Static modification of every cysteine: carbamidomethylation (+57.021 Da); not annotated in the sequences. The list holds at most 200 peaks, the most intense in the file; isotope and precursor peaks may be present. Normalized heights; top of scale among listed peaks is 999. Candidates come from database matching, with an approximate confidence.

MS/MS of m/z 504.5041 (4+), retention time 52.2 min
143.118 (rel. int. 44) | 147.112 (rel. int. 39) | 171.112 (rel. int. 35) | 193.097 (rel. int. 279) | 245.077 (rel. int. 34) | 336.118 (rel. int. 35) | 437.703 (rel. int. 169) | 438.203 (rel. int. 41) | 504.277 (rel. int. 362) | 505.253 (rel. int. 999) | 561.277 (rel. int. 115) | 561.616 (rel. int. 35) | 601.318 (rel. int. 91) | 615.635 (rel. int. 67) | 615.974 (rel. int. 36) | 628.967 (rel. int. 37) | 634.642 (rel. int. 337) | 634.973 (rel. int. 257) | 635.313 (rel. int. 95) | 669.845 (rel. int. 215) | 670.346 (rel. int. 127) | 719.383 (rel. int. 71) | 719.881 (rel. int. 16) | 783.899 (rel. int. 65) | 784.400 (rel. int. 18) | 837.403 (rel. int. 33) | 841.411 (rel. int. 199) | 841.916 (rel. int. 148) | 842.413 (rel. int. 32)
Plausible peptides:
  LGYDEVHNARGEDGKNIK | probable
Chemical formula: C85H135N27O30; Mass error: +0.2 ppm; Taxon: Pseudomonas putida; Order not shown by the fragments: N8-I17
Peak identities: {"143.12": "a2", "147.11": "y1", "171.11": "b2", "245.08": "internal-DE", "336.12": "internal-GYD", "561.28": "y15+++", "561.62": "y15+++ isotope", "601.32": "y11++", "615.64": "y16+++", "615.97": "y16+++ isotope", "634.64": "y17+++", "634.97": "y17+++ isotope", "635.31": "y17+++ 2nd isotope", "669.85": "y12++", "670.35": "y12++ isotope", "719.38": "y13++", "719.88": "y13++ isotope", "783.90": "y14++", "784.40": "y14++ isotope", "841.41": "y15++", "841.92": "y15++ isotope", "842.41": "y15++ 2nd isotope"}

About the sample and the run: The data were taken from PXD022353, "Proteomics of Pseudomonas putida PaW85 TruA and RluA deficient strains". The sample comes from Pseudomonas putida KT2440. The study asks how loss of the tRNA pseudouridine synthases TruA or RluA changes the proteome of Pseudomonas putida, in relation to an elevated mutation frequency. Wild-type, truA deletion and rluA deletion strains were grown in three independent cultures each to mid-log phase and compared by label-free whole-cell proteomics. The sample: strain: PaW85 (KT2440 isogenic); material: whole cells; genotype: wild type; medium: M9 glucose + casamino acids; time: mid-log phase. Digestion enzyme: trypsin. What were the spectra measured on? LTQ Orbitrap XL.